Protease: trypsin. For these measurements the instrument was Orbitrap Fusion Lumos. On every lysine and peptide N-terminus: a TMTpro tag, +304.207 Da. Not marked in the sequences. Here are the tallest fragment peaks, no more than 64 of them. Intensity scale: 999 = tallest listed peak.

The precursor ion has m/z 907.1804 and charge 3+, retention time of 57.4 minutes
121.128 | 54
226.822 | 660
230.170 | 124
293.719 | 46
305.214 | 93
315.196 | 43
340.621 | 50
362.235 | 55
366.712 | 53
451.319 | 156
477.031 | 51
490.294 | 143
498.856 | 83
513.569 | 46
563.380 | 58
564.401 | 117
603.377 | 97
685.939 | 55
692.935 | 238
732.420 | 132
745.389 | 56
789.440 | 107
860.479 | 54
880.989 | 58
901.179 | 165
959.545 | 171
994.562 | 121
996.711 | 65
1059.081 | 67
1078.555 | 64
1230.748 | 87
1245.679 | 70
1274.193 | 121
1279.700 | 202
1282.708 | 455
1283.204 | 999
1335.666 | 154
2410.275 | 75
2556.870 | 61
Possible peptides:
1. GQIEGAVSSSDASTEKLK (prob. 99%)
PTMs: only the fixed ones
Formula: C98[13C]21H202N24[15N]6O40
Precursor error: -1.0 ppm
Bond coverage: 12 of 17
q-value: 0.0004
Measured neutral mass: 2718.519 Da
Residues whose order the peaks leave open: S8-D11, A12-T14
Peak labels: y7++ (692.935), b7+ (959.545), prec-H2O+++ (901.179), y1+ (451.319), b11+ (1335.666), b2+ (490.294), b4+ (732.420), y14++ (994.562), y2+ (564.401), b5+ (789.440), b3+ (603.377), cleaved tag (305.214), y3++ (498.856), y15++ (1059.081), y3+ (996.711), y11++ (880.989), y4++ (563.380), b1+ (362.235), b6+ (860.479)